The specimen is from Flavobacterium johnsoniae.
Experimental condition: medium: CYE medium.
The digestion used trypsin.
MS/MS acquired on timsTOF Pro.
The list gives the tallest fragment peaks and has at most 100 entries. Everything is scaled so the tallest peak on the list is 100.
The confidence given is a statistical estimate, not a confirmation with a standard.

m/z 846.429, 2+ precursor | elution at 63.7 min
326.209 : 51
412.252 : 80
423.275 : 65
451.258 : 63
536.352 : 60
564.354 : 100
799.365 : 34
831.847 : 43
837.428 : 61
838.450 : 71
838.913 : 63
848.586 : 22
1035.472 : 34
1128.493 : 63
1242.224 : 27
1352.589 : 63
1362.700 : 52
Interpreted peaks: {"b5": 564.354, "b4": 451.258, "y9": 1128.493, "prec-H2O^2": 837.428, "a5": 536.352, "y6": 799.365}
Best candidate: HSLLLNNTFNTFDR (uncertain)
Neutral mass: 1690.843 Da